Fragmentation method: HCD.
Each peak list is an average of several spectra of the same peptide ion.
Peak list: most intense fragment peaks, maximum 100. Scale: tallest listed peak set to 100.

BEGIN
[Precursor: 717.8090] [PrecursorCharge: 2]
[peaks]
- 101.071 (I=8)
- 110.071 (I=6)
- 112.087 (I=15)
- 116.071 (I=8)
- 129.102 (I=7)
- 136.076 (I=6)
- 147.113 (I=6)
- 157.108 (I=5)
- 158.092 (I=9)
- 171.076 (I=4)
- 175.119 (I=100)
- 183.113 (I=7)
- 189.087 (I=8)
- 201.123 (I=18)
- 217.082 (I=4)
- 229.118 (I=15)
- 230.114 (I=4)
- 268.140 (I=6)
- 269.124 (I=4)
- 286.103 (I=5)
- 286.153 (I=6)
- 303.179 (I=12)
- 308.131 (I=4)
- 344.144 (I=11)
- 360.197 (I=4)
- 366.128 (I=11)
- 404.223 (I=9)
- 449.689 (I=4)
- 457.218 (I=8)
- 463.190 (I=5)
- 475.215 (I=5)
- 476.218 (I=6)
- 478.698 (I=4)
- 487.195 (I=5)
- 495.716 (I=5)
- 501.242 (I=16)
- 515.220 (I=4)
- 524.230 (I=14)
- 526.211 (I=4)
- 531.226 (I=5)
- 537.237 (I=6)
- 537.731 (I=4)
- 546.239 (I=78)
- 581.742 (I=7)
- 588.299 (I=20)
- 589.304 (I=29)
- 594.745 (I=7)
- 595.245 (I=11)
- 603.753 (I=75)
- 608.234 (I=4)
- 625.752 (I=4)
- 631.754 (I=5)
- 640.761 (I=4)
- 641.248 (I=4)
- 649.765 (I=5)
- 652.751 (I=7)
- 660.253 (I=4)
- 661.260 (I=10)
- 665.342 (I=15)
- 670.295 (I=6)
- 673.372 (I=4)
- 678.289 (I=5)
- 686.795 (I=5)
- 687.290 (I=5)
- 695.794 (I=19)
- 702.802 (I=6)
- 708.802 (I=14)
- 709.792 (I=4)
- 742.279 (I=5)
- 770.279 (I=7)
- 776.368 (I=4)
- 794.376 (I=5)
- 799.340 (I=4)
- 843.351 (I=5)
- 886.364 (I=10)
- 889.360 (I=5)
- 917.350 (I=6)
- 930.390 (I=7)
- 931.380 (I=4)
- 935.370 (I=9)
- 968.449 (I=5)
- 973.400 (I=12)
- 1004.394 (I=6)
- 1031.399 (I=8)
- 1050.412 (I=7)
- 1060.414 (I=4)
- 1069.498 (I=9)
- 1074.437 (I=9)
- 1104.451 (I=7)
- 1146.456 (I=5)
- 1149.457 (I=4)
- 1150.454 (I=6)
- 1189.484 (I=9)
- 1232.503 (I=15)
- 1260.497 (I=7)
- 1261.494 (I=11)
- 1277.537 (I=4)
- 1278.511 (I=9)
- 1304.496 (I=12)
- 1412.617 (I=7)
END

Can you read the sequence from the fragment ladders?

With a charge of 2+, the precursor at m/z 717.8090 amounts to 1433.603 Da as a neutral molecule.

The y series goes from the C-terminus, and its starting value is water plus a proton (19.018):
y1 175.119: +156.101 = R
y2 303.179: +128.060 = Q
y3 404.223: +101.044 = T
y5 665.342: +261.119 = a gap that may be F + N (this step gives no order)
y6 794.376: +129.034 = E
y8 968.449: +174.073 = tentatively S + S
y9 1069.498: +101.049 = T
Delta mass, final y ion to intact peptide (MH+): 365.11 = an unassigned stretch

b ladder as read from the N-terminus, with a proton (1.007) as the base:
b2 229.118: +228.111 = a gap that may be D + L/I, or E + V, or M + P (this step gives no order)
b3 366.128: +137.010 = D(+21.98)
b ion 641.248: +275.120 = a gap that may be F + Q, or K + M(+15.99) (this step gives no order)
b ion 770.279: +129.031 = E
b ion 917.350: +147.071 = F
b ion 1031.399: +114.049 = N
b ion 1260.497: +229.098 = a gap that may be Q + T (this step gives no order)
Final b -> MH+ less water: 156.10 = R

That gives [228.111]D[+21.9819]T[174.073]EFNTQR; these steps do not settle the rest.

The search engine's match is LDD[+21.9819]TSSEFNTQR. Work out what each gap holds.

228.111 Da is LD, whose residues add up to 228.111.
174.073 Da is SS, whose residues add up to 174.064.
The peptide's calculated mass is 1433.603 Da.

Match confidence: firm, 99%
Peak labels: 101.07: Q immonium, 112.09: R-NH3 immonium, 157.11: y1-H2O, 158.09: y1-NH3, 171.08: TS-H2O internal, 175.12: y1, 189.09: TS internal, 201.12: a2, 217.08: SE internal, 229.12: b2, 230.11: TQ internal, 286.15: y2-NH3, 303.18: y2, 366.13: b3, 404.22: y3, 476.22: y8-NH3++, 501.24: y4-NH3, 594.75: y10-H2O++, 595.25: y10-NH3++, 603.75: y10++, 641.25: b6, 652.75: y11-NH3++, 661.26: y11++, 665.34: y5, 708.80: precursor-H2O++, 742.28: a7, 770.28: b7, 776.37: y6-H2O, 794.38: y6, 889.36: a8, 917.35: b8, 968.45: y8, 1031.40: b9, 1069.50: y9, 1189.48: y10-NH3, 1232.50: a11, 1260.50: b11, 1261.49: b11 13C, 1304.50: y11-NH3